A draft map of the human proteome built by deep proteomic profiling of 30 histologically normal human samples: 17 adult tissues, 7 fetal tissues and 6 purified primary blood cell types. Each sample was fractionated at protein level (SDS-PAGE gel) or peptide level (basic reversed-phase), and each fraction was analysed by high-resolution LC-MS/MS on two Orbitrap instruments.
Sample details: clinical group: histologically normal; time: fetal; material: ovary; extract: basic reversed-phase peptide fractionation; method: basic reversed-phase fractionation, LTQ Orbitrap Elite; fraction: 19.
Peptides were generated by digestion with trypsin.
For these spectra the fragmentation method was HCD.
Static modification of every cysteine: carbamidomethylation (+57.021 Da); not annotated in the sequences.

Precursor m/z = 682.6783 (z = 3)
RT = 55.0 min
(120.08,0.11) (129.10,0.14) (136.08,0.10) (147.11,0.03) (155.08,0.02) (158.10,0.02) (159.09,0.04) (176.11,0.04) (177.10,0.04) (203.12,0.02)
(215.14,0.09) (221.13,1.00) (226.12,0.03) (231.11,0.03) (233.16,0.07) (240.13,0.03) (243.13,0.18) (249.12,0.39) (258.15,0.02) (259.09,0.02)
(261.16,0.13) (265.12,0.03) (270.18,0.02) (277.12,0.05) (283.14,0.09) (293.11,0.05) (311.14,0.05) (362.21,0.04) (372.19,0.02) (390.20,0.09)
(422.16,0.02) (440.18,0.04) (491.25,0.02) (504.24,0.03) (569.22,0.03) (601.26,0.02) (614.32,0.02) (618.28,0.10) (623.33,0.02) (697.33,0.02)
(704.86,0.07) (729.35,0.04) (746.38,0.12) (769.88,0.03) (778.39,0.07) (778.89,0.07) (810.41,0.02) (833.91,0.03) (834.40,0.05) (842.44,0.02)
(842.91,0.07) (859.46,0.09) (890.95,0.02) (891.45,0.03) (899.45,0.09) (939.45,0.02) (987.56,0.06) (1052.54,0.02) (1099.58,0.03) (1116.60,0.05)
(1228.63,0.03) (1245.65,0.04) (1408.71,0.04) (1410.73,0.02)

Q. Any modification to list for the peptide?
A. No, there is none to report.

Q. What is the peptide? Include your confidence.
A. TFLEFYEEKIKNNENK
ID confidence: 99%
Alternative assignments: -

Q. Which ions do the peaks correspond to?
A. {"y1 +K": 147.11, "y2 +N": 261.16, "y3 +E": 390.20, "y4 +N": 504.24, "y5 +N": 618.28, "y6 +K": 746.38, "y7 +I": 859.46, "y8 +K": 987.56, "y9 +E": 1116.60, "y10 +E": 1245.65, "y10^2+": 623.33, "y11 +Y": 1408.71, "y11^2+": 704.86, "y12^2+ +F": 778.39, "y13^2+ +E": 842.91, "y14^2+ +L": 899.45, "b2 +TF": 249.12, "b3 +L": 362.21, "b4 +E": 491.25, "y1-H2O": 129.10, "y3-H2O": 372.19, "y5-NH3": 601.26, "y6-NH3": 729.35, "y9-NH3": 1099.58, "y10-H2O^2+": 614.32, "y12-NH3^2+": 769.88, "y13-H2O^2+": 833.91, "y13-NH3^2+": 834.40, "b2-H2O": 231.11, "b11-H2O": 1410.73, "a2": 221.13, "internal LE-CO": 215.14, "internal EK-H2O": 240.13, "internal LE": 243.13, "internal EK": 258.15, "internal EE": 259.09, "internal YE-CO": 265.12, "internal EF": 277.12, "internal FY-CO": 283.14, "internal YE": 293.11, "internal FY": 311.14, "internal YEE": 422.16, "internal EFY": 440.18, "internal EFYE": 569.22, "immonium F": 120.08, "immonium Y": 136.08, "y12^2+ 13C": 778.89}